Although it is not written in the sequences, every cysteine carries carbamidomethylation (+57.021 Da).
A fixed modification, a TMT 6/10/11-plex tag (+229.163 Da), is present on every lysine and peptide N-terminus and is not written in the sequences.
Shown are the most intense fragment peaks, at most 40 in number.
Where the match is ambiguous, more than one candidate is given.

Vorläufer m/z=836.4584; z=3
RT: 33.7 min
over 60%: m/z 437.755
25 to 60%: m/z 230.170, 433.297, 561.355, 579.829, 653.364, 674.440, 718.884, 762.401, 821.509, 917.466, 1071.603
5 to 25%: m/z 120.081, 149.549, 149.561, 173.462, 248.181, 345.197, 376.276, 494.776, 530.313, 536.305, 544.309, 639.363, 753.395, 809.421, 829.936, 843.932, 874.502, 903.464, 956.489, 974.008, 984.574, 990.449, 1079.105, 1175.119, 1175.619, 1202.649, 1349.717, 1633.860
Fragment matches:
376.276	y1 +K
433.297	y2 +G
561.355	y3 +Q
674.440	y4 +L
821.509	y5 +F
984.574	y6 +Y
1071.603	y7 +S
536.305	y7^2
1202.649	y8 +M
1349.717	y9 +F
1633.860	y12 +NVA
345.197	b1 +D
874.502	b4 +GKN(+0.98)
437.755	b4^2
494.776	b5^2 +N
544.309	b6^2 +V
579.829	b7^2 +A
653.364	b8^2 +F
718.884	b9^2 +M
762.401	b10^2 +S
843.932	b11^2 +Y
917.466	b12^2 +F
974.008	b13^2 +L
753.395	b10-18^2
530.313	internal GKN(+0.98)
120.081	imm F
230.170	whole tag
Suggested sequence: DGKN(+0.98)NVAFMSYFLQGK, very strong, 98%
Mods: deamidation on N4
Calculated mass: 2506.3499 Da
Mass error: +1.4 ppm
Bond coverage: 13 of 15
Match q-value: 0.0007
Source protein: Coatomer subunit beta' (COPB2, P35606)
Protein's organism: Homo sapiens
Neutral mass: 2506.353 Da
Order not fixed by the main ion series: G2-N4

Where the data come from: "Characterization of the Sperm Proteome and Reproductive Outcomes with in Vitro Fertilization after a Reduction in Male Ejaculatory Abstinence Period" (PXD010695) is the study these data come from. Biological source: Homo sapiens. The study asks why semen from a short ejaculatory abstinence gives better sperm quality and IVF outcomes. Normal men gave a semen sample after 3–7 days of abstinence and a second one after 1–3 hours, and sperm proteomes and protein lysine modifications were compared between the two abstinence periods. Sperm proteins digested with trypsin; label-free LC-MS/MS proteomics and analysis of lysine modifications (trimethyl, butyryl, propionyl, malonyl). Sample conditions: material: sperm from semen; clinical group: normal. Protease used: trypsin. Instrument: Orbitrap Fusion (fragmentation by HCD).